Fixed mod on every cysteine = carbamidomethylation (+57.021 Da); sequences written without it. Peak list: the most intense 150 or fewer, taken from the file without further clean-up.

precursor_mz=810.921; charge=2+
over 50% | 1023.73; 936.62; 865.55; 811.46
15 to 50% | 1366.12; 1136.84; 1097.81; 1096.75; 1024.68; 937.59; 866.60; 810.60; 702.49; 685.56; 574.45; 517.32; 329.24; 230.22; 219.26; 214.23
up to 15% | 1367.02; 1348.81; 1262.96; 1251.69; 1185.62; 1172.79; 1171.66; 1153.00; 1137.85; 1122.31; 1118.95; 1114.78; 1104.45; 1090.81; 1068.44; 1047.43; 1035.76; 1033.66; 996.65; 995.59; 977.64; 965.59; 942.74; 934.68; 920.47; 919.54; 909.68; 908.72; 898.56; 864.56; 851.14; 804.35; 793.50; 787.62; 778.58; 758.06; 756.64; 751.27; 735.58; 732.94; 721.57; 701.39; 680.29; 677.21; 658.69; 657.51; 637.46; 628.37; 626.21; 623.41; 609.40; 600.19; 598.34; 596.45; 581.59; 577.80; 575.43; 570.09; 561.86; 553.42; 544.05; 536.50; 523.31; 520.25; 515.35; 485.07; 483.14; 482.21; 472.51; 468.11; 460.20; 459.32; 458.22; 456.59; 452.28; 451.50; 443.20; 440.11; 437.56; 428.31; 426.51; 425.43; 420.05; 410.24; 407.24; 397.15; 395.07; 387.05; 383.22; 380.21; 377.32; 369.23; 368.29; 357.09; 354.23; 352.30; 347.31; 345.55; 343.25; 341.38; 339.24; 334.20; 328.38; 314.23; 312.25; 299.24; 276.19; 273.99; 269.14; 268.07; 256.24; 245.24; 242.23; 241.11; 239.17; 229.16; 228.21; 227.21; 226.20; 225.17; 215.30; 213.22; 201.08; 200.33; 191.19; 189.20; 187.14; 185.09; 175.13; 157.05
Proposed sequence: GVVNDLSAYQGGLATR (firm, 99%)
Modifications: none | Intensity explained: 40% | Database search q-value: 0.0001 | Taxon: Deinococcus radiodurans
Explained peaks:
157.05: b2
175.13: y1
228.21: a3
256.24: b3
276.19: y2
329.24: y3-H2O
347.31: y3
352.30: b4-H2O
460.20: y4
517.32: y5
574.45: y6
575.43: y6 isotope
598.34: b6
657.51: a7
685.56: b7 or y7-NH3
702.49: y7
756.64: b8
865.55: y8
866.60: y8 isotope
919.54: b9
936.62: y9
937.59: y9 isotope
1023.73: y10
1024.68: y10 isotope
1136.84: y11
1137.85: y11 isotope
1251.69: y12
1348.81: y13-NH3
1366.12: y13
1367.02: y13 isotope

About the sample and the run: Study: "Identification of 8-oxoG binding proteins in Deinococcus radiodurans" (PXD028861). Sample species: Deinococcus radiodurans R1 = ATCC 13939 = DSM 20539. Recorded for this sample: strain: R1 (ATCC 13939); material: whole-cell lysate; genotype: wild type; treatment: 8-oxoG-modified RNA bait; medium: TGY; time: harvested at OD600 0.8; extract: RNA affinity pull-down eluate. The protein sample was treated with trypsin for digestion. Frag. method: HCD. The fragment scans are low resolution (about ±0.5 m/z).